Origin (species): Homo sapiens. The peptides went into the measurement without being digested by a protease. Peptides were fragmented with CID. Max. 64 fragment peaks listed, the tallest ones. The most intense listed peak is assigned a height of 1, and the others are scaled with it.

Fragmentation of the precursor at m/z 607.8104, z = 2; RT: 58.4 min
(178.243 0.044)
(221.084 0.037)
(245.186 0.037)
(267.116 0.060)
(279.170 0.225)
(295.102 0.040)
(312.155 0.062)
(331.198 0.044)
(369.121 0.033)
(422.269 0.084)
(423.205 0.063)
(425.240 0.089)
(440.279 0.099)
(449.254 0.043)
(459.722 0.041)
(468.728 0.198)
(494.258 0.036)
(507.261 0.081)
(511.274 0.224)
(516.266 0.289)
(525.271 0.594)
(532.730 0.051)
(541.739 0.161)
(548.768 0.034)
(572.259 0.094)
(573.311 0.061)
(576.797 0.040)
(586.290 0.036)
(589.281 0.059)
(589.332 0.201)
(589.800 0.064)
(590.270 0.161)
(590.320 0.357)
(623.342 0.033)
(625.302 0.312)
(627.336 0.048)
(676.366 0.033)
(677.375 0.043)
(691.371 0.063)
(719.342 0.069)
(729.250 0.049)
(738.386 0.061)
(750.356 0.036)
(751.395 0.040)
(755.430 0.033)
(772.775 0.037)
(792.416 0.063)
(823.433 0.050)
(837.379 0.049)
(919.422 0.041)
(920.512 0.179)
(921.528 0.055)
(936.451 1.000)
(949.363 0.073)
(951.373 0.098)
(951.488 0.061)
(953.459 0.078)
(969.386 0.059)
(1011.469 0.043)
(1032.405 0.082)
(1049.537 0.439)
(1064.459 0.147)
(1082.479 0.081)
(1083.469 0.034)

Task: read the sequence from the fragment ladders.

Precursor record: m/z 607.8104 | charge 2+ | neutral mass 1213.606 Da.

y ladder (C-terminus first), start = water + proton (19.018):
y2 279.170: +260.152 = a gap (could be F + L/I, in either order)
y? 590.320: +311.150 = an unassigned stretch
y? 691.371: +101.051 = T
y? 792.416: +101.045 = T
y? 920.512: +128.096 = K
Gap from the last y ion to MH+: 294.10 = a gap (could be F + M(+15.99), or M + Y, in either order)

b series, N-terminal residue first, counted from a proton (1.007):
b? 423.205: +422.198 = an unassigned stretch
b? 625.302: +202.097 = a gap (could be A + M, or C + V, or T + T, in either order)
b? 837.379: +212.077 = a gap (could be D + P, in either order)
b? 936.451: +99.072 = V
b? 1049.537: +113.086 = L/I
Mass difference, last b ion to MH+ minus H2O: 147.07 = F

Partial sequence: [gap 294.10]KTT[gap 212.077]VLF. Each L may be isoleucine.

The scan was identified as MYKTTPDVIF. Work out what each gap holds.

294.10 = MY (calculated 294.104)
212.077 = PD (calculated 212.080)
Calculated mass 1213.605 Da; observed 1213.606 Da.

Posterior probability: 0.99
Identified fragments: 267.12: a2; 279.17: y2; 312.16: int(PDV); 331.20: int(KTT); 423.21: b3; 425.24: int(PDVI); 459.72: b8-H2O++; 468.73: b8++; 516.27: b9-H2O++; 525.27: b9++; 590.32: y5; 625.30: b5; 691.37: y6; 792.42: y7; 837.38: b7; 919.42: b8-NH3; 920.51: y8; 936.45: b8; 1049.54: b9